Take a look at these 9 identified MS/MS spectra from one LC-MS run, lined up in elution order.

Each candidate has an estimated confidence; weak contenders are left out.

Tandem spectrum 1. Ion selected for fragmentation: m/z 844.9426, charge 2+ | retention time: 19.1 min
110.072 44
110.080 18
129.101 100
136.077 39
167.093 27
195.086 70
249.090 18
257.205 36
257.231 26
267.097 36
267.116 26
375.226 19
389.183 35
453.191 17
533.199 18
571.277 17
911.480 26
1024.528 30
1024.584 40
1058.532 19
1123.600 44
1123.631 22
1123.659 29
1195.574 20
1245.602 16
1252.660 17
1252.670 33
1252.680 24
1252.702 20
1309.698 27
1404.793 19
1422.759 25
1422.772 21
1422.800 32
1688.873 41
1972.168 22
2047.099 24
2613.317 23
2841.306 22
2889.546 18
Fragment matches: 110.072 is immonium H, 249.090 is y2-H2O, 267.097 is y2, 911.480 is b8, 1123.631 is b10, 1252.670 is b11, 1309.698 is b12, 1422.772 is b13, 1688.873 is precursor
Top candidate: KVIHDNFGIVEGLM[+15.9949]T - strong
Chemical formula: C75H121N19O23S
Backbone bonds with an ion: 5 of 14

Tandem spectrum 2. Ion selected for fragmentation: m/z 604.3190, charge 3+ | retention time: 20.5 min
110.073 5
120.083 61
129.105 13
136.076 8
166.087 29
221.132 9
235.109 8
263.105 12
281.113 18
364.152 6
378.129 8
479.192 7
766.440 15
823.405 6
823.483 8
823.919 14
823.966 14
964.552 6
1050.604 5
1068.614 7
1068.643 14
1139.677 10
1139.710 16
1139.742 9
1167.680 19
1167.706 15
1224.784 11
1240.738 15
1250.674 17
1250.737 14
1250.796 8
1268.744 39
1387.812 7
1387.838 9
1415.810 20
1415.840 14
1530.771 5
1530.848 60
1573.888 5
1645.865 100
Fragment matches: 120.083 is immonium F, 166.087 is y1, 263.105 is y2-H2O, 281.113 is y2, 364.152 is internal TFD, 378.129 is y3-H2O, 964.552 is b10-NH3, 1050.604 is b11-H2O, 1068.614 is b11, 1167.706 is b12, 1250.737 is b13-H2O, 1268.744 is b13, 1387.812 is a14, 1415.810 is b14, 1530.848 is b15, 1645.865 is b16
Top candidate: IASRVRGAVASVTFDDF - strong
Chemical formula: C80H127N23O25
Backbone bonds with an ion: 6 of 16

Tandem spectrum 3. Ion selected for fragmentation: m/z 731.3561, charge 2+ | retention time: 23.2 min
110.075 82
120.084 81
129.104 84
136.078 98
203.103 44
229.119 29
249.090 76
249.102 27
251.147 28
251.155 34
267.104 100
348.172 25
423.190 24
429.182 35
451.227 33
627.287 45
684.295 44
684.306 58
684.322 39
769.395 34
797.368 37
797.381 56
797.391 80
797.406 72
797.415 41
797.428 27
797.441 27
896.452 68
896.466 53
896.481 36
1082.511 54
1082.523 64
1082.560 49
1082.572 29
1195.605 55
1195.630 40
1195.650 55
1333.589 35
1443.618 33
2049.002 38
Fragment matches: 203.103 is y2-CH4SO, 249.090 is y2-H2O, 251.147 is b2, 267.104 is y2, 627.287 is b5, 684.306 is b6, 769.395 is a7, 797.391 is b7, 896.466 is b8, 1082.523 is b10, 1195.605 is b11
Top candidate: IHDNFGIVEGLM[+15.9949]T - very strong
Chemical formula: C64H100N16O21S
Backbone bonds with an ion: 7 of 12

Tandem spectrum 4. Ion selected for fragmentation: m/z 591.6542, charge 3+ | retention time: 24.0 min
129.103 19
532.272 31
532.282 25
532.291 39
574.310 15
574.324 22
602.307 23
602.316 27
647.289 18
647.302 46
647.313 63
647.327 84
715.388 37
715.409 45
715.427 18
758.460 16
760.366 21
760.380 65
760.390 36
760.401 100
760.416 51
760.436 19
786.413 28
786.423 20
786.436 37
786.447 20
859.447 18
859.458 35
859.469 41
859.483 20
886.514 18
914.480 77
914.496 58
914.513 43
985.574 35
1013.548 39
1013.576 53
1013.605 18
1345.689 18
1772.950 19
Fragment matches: 532.282 is y5, 574.310 is a5, 602.307 is b5, 647.313 is y6, 715.388 is b6, 760.390 is y7, 786.423 is b7, 859.458 is y8, 914.480 is b8, 1013.548 is b9
Top candidate: MRNSILAQVLDQSARA - strong
Chemical formula: C73H129N25O24S
Backbone bonds with an ion: 7 of 15

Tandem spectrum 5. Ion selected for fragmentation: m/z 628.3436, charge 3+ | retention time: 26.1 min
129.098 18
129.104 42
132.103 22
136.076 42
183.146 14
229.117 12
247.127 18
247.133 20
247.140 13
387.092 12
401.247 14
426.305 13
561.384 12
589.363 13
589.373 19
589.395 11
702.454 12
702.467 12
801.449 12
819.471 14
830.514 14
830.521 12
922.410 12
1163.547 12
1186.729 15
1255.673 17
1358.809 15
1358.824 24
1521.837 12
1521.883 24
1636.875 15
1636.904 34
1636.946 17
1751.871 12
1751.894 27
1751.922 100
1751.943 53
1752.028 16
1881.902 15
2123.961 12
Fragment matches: 132.103 is y1, 136.076 is immonium Y, 229.117 is y2-H2O, 247.127 is y2, 426.305 is b4, 589.373 is b5, 702.454 is b6, 830.514 is b7, 1163.547 is y10-H2O, 1186.729 is b10, 1358.809 is b12, 1521.883 is b13, 1636.904 is b14, 1751.922 is b15
Top candidate: KVVVYLQKLDTAYDDL - very strong
Chemical formula: C87H139N19O27
Backbone bonds with an ion: 9 of 15

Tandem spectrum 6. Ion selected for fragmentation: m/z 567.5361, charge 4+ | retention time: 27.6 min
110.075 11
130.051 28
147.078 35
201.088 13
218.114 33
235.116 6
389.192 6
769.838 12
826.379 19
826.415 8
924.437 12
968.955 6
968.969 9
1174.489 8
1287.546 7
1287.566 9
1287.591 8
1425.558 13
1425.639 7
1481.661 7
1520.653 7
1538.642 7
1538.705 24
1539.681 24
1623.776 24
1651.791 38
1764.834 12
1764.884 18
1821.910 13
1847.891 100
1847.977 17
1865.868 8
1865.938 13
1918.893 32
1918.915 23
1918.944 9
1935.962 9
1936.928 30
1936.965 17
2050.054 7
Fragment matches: 130.051 is y1-NH3, 147.078 is y1, 201.088 is y2-NH3, 218.114 is y2, 389.192 is internal PGPH, 769.838 is b14²⁺, 826.379 is b15²⁺, 924.437 is b17-H2O²⁺, 968.969 is b18²⁺, 1287.591 is b11, 1481.661 is b13, 1520.653 is b14-H2O, 1538.705 is b14, 1623.776 is a15, 1651.791 is b15, 1764.834 is b16, 1847.891 is b17-H2O, 1865.868 is b17, 1918.915 is b18-H2O, 1936.928 is b18, 2050.054 is b19
Top candidate: LPGPHYYTWGDHGGIITAIAQ - strong
Chemical formula: C106H151N27O29
Backbone bonds with an ion: 9 of 20

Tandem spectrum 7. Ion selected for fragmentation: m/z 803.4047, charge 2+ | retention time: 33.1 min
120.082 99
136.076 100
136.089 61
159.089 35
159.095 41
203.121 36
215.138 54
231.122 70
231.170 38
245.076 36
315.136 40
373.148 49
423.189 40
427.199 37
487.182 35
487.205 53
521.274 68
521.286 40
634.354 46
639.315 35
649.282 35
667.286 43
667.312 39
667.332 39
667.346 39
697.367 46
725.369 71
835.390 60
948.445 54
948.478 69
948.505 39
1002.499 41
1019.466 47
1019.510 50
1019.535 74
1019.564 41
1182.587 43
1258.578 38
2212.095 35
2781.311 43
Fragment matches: 159.089 is immonium W, 215.138 is y2, 373.148 is internal WGE, 521.274 is internal PPGTPA, 649.282 is b7-H2O, 667.312 is b7, 835.390 is b9, 948.478 is b10, 1002.499 is b11-NH3, 1019.510 is b11
Top candidate: QDAPPGTPAIAWGEVP - strong
Chemical formula: C73H108N18O23
Backbone bonds with an ion: 5 of 15

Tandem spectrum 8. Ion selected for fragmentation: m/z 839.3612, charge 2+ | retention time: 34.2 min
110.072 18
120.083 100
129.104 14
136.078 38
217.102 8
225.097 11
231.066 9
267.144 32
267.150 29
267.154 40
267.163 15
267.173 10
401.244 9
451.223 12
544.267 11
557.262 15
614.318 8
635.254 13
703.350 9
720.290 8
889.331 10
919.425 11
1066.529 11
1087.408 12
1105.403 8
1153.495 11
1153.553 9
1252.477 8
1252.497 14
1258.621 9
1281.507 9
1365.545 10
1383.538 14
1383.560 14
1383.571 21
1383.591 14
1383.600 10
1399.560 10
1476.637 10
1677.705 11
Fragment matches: 110.072 is immonium H, 120.083 is immonium F, 267.150 is a2, 703.350 is y6, 919.425 is y8, 1252.497 is b11-H2O, 1383.571 is y12, 1399.560 is b12
Top candidate: FFDDSFSEAHSEFL - strong
Chemical formula: C78H100N16O26
Backbone bonds with an ion: 4 of 13

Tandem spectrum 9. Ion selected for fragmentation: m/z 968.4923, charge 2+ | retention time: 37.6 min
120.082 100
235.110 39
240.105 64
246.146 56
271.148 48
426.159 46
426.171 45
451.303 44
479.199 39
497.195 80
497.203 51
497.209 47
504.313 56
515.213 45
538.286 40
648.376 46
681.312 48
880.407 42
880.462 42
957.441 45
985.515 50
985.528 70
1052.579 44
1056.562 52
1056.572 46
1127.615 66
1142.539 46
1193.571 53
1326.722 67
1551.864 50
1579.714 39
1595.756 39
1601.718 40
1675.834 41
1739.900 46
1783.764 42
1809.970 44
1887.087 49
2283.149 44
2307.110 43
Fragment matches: 426.159 is b4, 497.203 is b5, 681.312 is b7, 880.407 is b9, 985.528 is y10, 1056.572 is y11, 1127.615 is y12, 1326.722 is y14
Top candidate: [-17.0265]-QQADALAQAAGLVNAGRIGE - strong
Chemical formula: C81H134N26O29
Backbone bonds with an ion: 7 of 19

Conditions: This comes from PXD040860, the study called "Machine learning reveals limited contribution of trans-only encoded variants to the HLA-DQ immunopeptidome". Sample: Homo sapiens. Recorded for this sample: run type: fraction series; strain: IHW09090; material: HLA-homozygous B lymphoblastoid cells; medium: RPMI with 15% fetal bovine serum and sodium pyruvate; extract: HLA-DQ-bound peptides (SPVL3 antibody affinity eluate); fraction: RP-HPLC fraction 24. Sample preparation did not include digestion with a protease. Which instrument? TripleTOF 5600.